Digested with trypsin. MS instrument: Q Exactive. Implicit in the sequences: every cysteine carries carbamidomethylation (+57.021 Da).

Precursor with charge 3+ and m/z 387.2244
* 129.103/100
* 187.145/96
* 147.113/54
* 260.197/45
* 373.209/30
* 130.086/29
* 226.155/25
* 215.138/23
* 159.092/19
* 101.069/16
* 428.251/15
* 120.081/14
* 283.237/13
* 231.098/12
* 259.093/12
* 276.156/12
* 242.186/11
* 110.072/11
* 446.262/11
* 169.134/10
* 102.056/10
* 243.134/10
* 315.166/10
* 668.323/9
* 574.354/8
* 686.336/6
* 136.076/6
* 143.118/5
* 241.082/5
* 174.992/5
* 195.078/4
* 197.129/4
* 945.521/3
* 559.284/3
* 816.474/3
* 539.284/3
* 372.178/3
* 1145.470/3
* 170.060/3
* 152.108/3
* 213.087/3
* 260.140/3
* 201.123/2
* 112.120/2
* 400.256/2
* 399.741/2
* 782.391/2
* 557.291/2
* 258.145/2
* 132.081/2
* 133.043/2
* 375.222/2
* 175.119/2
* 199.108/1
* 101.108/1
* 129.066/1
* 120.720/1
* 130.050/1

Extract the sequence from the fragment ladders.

Precursor (3+) at m/z 387.2244: neutral mass 1158.651 Da.

The y series is read from the C-terminus and starts from water plus a proton (19.018):
y1 147.113: +128.095 = K
y2 260.197: +113.084 = L/I
y3 375.222: +115.025 = D
y4 446.262: +71.040 = A
y5 574.354: +128.092 = K
y7 816.474: +242.120 = possibly E + L/I, or K + N, or N + Q
y8 945.521: +129.047 = E
From the last y ion to the whole peptide (MH+): 214.14 = possibly L/I + T

Result: <214.14>E<242.120>KADLK, incomplete where a mass is shown. L is written for L/I.

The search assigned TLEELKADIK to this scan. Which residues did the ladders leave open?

The gap of 214.14 is TL, calculated 214.132.
The gap of 242.120 is EL, calculated 242.127.
The peptide's calculated mass is 1158.650 Da.

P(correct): 0.99
Matched peaks:
Imm-K	101.108
Imm-E	102.056
y(1)-H2O	129.103
y(1)-NH3	130.086
y(1)	147.113
a(2)	187.145
b(2)-H2O	197.129
b(2)	215.138
internal EE-CO	231.098
internal EE-H2O	241.082
y(2)-H2O	242.186
internal LE	243.134
internal EE	259.093
y(2)	260.197
internal KAD	315.166
internal LEE	372.178
y(3)	375.222
y(7)-H2O(2+)	399.741
y(4)-H2O	428.251
y(4)	446.262
y(5)	574.354
y(7)	816.474
y(8)	945.521